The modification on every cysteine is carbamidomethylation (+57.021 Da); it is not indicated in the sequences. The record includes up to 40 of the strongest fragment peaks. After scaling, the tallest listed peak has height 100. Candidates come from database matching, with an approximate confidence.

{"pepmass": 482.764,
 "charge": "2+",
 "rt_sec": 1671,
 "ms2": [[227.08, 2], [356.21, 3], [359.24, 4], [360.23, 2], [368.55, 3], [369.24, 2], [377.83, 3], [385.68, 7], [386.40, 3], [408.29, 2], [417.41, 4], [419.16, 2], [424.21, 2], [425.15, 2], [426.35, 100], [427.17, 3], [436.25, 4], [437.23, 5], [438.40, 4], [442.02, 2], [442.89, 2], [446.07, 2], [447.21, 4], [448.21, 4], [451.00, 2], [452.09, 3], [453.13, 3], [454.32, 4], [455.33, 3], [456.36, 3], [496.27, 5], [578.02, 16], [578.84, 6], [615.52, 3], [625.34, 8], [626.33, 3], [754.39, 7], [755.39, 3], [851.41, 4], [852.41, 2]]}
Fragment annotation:
359.24,y3 +ALR
496.27,y4 +H
625.34,y5 +E
754.39,y6 +E
377.83,y6(2+)
851.41,y7 +P
426.35,y7(2+)
626.33,y5 isotope
755.39,y6 isotope
852.41,y7 isotope
Plausible peptides:
#1 IPEEHALR, probability 99%
Modifications: none
Chemical formula: C42H69N13O13
Monoisotopic mass: 963.5138 Da
Matched intensity: 57%
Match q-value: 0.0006
Observed mass: 963.513 Da
Stretches of unproven order: A6-R8

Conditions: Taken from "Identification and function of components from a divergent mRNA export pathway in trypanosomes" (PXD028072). Biological source: Trypanosoma cruzi Dm28c. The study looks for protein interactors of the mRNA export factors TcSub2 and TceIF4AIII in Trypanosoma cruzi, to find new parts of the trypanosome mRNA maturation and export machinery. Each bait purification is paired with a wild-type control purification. Conditions of this sample: strain: Dm28c; genotype: wild type. Digested with trypsin. MS used: LTQ Orbitrap XL ETD. MS2 resolution: low (0.5 m/z tolerance).